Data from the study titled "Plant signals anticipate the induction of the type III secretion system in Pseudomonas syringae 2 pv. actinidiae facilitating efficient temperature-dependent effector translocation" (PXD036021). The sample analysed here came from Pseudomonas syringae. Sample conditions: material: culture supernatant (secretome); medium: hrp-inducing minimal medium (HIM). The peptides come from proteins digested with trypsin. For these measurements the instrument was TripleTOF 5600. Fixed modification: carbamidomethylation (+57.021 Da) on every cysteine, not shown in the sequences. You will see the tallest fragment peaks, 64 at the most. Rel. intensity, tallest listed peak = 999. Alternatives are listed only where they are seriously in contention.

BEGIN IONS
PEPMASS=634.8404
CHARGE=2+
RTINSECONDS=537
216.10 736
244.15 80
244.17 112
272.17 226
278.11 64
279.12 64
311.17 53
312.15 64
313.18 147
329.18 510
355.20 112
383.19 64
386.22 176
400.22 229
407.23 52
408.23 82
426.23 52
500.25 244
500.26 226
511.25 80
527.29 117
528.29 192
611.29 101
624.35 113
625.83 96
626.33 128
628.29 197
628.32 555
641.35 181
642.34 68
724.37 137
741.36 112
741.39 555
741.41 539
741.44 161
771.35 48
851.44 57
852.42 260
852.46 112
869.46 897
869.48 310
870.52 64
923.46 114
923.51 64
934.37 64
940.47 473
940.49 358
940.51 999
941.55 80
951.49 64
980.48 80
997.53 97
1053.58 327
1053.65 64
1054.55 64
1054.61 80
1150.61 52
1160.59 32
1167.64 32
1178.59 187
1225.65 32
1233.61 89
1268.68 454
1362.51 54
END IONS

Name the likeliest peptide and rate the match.
TNLAQLQNNPR
How sure: 99%

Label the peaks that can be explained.
b2 (216.10) | y2 (272.17) | b3-H2O (311.17) | b3-NH3 (312.15) | b3 (329.18) | b4-NH3 (383.19) | y3 (386.22) | b4 (400.22) | y4 (500.26) | b5-NH3 (511.25) | y9^2 (527.29) | b5 (528.29) | y5-NH3 (611.29) | precursor-H2O^2 (625.83) | precursor-NH3^2 (626.33) | y5 (628.32) | b6 (641.35) | y6-NH3 (724.37) | y6 (741.41) | y7-NH3 (852.42) | y7 (869.46) | y8-NH3 (923.46) | y8 (940.49) | b9-NH3 (980.48) | y9 (1053.58) | y10-NH3 (1150.61) | y10 (1167.64) | precursor (1268.68)

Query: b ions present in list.
b2, b3, b4, b5 and b6.